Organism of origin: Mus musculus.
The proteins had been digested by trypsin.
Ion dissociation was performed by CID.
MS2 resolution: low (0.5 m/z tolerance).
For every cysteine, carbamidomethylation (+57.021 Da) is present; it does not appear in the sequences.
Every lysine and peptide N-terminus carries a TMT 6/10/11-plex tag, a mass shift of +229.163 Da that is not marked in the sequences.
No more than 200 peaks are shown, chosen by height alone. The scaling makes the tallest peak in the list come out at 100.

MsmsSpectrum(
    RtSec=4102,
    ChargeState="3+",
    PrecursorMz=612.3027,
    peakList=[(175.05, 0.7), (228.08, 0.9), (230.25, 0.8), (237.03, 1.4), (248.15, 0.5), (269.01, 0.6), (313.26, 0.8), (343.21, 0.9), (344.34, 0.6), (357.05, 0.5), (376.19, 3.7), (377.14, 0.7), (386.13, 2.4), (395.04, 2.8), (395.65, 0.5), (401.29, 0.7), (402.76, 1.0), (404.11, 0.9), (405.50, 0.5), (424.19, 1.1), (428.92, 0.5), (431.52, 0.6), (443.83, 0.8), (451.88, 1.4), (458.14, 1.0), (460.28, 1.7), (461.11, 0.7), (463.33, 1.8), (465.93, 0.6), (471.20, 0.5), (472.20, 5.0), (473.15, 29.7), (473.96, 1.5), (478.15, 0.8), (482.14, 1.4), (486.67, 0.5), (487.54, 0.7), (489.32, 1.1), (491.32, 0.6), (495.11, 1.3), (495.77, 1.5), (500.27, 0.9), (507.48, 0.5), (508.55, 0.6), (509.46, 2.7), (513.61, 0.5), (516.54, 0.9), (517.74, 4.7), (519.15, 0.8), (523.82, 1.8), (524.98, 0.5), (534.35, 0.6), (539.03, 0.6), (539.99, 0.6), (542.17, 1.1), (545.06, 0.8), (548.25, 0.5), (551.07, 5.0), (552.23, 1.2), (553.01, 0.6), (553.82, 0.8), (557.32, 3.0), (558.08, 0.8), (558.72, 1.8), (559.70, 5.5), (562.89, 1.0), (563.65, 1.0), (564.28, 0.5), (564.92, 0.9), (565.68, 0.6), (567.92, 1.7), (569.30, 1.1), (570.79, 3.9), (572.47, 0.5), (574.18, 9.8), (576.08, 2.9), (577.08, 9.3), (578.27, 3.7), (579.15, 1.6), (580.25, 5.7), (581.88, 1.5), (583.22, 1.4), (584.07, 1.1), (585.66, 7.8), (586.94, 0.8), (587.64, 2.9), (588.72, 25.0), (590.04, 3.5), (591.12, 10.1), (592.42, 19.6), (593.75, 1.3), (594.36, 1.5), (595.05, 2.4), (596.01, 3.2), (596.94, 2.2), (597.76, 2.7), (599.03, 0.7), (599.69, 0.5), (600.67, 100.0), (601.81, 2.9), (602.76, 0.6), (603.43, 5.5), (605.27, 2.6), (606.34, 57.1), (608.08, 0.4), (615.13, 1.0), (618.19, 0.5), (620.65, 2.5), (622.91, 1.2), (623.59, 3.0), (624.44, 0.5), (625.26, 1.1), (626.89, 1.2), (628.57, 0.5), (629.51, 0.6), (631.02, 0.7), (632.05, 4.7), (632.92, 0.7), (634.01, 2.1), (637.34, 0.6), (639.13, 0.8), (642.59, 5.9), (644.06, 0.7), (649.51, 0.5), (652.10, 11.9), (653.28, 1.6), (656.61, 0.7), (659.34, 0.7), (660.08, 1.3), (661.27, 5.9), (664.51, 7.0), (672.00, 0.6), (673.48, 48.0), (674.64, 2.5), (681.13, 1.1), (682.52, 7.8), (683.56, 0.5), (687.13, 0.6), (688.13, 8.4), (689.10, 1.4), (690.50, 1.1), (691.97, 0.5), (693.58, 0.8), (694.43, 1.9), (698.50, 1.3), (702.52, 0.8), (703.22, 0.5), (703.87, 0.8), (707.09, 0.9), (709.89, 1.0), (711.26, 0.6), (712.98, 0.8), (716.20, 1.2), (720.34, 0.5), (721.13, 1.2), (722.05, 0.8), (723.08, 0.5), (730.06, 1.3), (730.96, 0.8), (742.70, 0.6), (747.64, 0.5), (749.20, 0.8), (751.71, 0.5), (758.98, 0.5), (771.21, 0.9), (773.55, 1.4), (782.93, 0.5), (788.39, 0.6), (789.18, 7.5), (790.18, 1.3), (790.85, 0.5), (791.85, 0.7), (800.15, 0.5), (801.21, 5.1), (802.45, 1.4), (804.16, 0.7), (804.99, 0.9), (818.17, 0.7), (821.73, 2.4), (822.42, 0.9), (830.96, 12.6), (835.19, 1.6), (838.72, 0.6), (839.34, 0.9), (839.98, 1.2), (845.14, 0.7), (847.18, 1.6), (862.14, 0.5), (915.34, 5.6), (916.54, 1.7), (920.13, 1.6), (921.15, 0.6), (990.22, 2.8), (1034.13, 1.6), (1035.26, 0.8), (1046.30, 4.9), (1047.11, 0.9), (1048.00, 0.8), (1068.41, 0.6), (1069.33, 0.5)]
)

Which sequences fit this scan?
TEEVINMHTFNDR - 99%

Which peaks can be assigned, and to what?
y6 2+ (395.04), y8 2+ (517.74), y4 (551.07), y4 13C (552.23), y9 2+ (574.18), b8 2+ (592.42), parent-H2O 3+ (606.34), y10 2+ (623.59), b9 2+ (642.59), y5 (652.10), y5 13C (653.28), b4 or y11 2+ (688.13), y6 (789.18), y6 13C (790.18), b5 (801.21), b12-H2O 2+ (821.73), b12 2+ (830.96), b6 (915.34), b7 (1046.30), b7 13C (1047.11)

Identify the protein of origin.
Glutamate receptor ionotropic, kainate 2 (Grik2, P39087), residues 887 to 899.

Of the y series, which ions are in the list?
y4, y5, y6, y8, y9 and y10.